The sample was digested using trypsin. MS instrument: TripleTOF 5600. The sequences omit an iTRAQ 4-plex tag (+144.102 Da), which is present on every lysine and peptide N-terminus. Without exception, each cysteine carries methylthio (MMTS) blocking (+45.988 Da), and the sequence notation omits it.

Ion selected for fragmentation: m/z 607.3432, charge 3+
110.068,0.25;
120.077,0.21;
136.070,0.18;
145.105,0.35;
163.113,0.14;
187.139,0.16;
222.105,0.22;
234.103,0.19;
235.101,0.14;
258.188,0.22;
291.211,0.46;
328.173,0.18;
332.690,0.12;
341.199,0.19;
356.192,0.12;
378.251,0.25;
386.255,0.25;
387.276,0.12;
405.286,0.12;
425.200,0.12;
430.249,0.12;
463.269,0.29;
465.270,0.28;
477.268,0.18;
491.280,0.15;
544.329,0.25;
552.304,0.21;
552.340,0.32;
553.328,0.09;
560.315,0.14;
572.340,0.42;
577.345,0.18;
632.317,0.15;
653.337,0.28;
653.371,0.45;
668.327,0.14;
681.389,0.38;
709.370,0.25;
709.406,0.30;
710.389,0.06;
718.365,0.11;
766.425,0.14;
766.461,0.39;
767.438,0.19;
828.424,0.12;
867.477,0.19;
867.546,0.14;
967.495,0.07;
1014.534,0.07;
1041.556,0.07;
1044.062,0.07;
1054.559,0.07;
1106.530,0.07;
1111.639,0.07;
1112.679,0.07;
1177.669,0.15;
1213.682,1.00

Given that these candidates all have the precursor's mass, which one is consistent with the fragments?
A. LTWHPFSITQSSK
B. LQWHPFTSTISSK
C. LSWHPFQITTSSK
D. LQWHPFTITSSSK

The peptide is LQWHPFTITSSSK (D). Matching b and y ions: 4 for A, 8 for B, 3 for C and 10 for D.

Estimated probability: 99%
Fragment annotation: 291.211 (y1); 378.251 (y2); 465.270 (y3); 552.304 (y4); 653.371 (y5); 867.477 (y7); 386.255 (b2); 572.340 (b3); 477.268 (b6++); 1054.559 (b7); 709.370 (y11-NH3++); 544.329 (a3)